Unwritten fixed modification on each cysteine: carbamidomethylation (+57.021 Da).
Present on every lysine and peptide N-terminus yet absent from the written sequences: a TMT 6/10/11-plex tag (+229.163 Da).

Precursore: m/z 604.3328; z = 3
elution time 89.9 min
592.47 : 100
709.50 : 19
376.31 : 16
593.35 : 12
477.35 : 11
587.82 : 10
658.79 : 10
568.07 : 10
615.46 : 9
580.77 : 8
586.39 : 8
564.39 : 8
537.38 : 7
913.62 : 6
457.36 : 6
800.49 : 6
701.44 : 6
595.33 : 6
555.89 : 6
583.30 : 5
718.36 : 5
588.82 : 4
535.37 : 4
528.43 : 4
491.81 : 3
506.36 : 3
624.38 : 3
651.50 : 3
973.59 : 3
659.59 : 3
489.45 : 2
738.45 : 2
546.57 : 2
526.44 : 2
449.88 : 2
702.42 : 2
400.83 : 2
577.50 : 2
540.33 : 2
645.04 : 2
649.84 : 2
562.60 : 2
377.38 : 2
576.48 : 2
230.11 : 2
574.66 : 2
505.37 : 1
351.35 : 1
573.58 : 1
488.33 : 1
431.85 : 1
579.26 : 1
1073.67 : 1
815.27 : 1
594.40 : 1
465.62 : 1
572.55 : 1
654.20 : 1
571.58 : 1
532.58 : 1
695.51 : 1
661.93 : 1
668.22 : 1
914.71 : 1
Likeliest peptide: LCTPVICSSSTK - 99%
Monoisotopic mass: 1809.9734 Da | Precursor mass error: +1.7 ppm | Matched intensity: 44% | Bonds covered: 8 of 11 | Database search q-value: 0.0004 | From protein: Coiled-coil domain-containing protein 14 (CCDC14, Q49A88) | Taxon: Homo sapiens | Residues whose order the peaks leave open: L1-P4
Assigned peaks:
709.50 → b11-18^2
376.31 → y1
477.35 → y2
658.79 → b10-18^2
615.46 → b9-18^2
580.77 → b8^2
586.39 → b3-18
564.39 → y3
537.38 → b7^2
913.62 → b6
457.36 → b6^2
800.49 → b5
701.44 → b4
595.33 → y9-18^2
555.89 → y8^2
718.36 → b11^2
528.43 → b7-18^2
506.36 → y7^2
624.38 → b9^2
651.50 → y4
738.45 → y5
449.88 → y6^2
702.42 → b4 13C
377.38 → y1 13C
914.71 → b6 13C

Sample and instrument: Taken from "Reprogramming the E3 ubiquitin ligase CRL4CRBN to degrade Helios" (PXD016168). Species: Homo sapiens. The sample: run type: fraction series; strain: Jurkat; material: cells; health: T-cell acute lymphoblastic leukemia cell line; time: 4 hours; tmt channels: vehicle (DMSO) x3, ALV1 1 µM, ALV2 1 µM; fraction: 24. Proteins were proteolysed with trypsin. Recorded with CID fragmentation (instrument: Orbitrap Fusion Lumos). The fragment scans are low resolution (about ±0.5 m/z).